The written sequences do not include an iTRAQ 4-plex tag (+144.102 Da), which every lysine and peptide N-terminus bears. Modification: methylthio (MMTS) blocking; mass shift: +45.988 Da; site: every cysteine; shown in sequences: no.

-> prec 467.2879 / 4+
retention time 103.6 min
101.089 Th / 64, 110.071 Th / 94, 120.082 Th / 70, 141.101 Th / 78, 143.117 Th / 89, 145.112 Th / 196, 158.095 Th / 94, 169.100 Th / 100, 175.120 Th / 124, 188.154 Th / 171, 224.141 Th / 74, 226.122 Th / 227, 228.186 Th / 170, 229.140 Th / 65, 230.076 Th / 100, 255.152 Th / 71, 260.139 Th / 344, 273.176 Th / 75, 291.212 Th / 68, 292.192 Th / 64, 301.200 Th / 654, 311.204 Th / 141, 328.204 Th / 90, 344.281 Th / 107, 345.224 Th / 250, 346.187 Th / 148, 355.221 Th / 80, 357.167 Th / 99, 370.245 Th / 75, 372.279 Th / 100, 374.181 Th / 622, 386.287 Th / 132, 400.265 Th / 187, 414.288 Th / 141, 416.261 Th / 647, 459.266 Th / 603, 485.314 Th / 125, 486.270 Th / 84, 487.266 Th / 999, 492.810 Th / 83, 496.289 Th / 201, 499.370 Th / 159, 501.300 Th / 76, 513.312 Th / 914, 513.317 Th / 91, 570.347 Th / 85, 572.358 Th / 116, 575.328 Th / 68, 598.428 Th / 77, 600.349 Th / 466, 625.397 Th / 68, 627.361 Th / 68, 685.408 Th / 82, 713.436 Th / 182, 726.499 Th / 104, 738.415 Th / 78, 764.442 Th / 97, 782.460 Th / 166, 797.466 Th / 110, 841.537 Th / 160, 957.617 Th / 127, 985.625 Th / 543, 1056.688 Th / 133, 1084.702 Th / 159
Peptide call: DNLLIKVPATPAGIR, 0.99
Mods: only the fixed ones
Precursor mass error: -6.3 ppm
Bonds covered: 12 of 14
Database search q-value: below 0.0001
Protein: Transaldolase (tal, A0A2W1K779)
Order not shown by the fragments: A9-T10, G13-I14
Peak identities:
158.095	y1-17
175.120	y1
260.139	b1
328.204	y3-17
345.224	y3
346.187	a2
374.181	b2
386.287	int. IK
416.261	y4
459.266	a3
487.266	b3
496.289	y5-17
513.312	y5
572.358	a4
600.349	b4
625.397	y11-17^2
685.408	y7
713.436	b5
764.442	y8-18
782.460	y8
985.625	b6
1084.702	b7

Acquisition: Sample: Acidithiobacillus ferrooxidans ATCC 53993. Sample details: strain: ATCC 53993; material: cells; itraq mix: control (114), adapted to 100 mM CdSO4 (115), 60 min shock in 75 mM CdSO4 (116). Protein digestion was performed with trypsin. Acquired on TripleTOF 5600.